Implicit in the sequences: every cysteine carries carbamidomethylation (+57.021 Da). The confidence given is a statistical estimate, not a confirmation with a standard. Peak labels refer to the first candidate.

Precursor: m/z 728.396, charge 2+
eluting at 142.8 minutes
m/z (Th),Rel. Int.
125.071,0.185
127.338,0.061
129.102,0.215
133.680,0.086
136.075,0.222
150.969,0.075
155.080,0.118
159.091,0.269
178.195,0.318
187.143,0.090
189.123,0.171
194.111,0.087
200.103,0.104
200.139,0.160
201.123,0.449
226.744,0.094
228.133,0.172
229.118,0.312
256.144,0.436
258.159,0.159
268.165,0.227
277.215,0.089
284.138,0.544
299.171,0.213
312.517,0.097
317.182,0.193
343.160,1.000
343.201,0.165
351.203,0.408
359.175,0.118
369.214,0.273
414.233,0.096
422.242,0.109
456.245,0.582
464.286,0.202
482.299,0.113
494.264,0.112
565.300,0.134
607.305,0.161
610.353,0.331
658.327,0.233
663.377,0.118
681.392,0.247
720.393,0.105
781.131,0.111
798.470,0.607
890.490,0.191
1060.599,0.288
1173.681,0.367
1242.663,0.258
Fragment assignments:
189.123 → y2
317.182 → y3
798.470 → y8
229.118 → b2
343.160 → b3
456.245 → b4
658.327 → b6
299.171 → y3-H2O
201.123 → a2
268.165 → int. PGL
359.175 → int. NLM
369.214 → int. PGLT
414.233 → int. TIQA
482.299 → int. PGLTI
610.353 → int. PGLTIQ
Top candidate: DLNLMAPGLTIQAV (90%)
PTMs: none; Monoisotopic mass: 1454.7803 Da; Source protein: Erlin-1 (ERLIN1, O75477); Organism: Homo sapiens; Precursor neutral mass: 1454.777 Da; Specificity: one end was not made by the enzyme

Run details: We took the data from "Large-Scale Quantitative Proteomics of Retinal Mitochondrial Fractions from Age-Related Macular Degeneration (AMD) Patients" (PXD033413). organism=Homo sapiens. Experimental condition: material: retinal pigment epithelium, organelle-enriched fraction; clinical group: early AMD (Minnesota Grading System stage 2). Proteolysis was carried out with trypsin. Data were collected on Orbitrap Fusion Lumos.